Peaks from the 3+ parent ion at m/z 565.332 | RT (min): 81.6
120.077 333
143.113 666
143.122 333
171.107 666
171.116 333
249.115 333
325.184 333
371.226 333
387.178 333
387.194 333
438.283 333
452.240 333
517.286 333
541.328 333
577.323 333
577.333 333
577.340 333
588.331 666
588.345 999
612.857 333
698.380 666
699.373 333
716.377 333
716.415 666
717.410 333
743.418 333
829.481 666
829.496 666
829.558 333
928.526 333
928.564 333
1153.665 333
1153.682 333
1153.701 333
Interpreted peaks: y5 at 588.331 | y7 at 829.481 | y8 at 928.564 | y10 at 1153.665 | y10++ at 577.333 | y11++ at 612.857 | b2 at 171.116 | b4 at 371.226 | b6 at 541.328 | y3-NH3 at 387.194 | y6-H2O at 698.380 | y6-NH3 at 699.373
Matches:
- AVLSVAPQVIQAIQEK (prob. 90%)
Modifications: none
Calculated monoisotopic mass: 1692.9774 Da
Matched intensity: 35%
Bond coverage: 7 of 15
Neutral mass: 1692.974 Da
Order not shown by the fragments: A1-V2, L3-S4, P7-Q8, I10-Q11, A12-K16

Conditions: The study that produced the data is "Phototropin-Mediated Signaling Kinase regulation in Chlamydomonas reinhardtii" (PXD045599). The material is from Chlamydomonas reinhardtii. The protease used was trypsin. Acquired on TripleTOF 5600.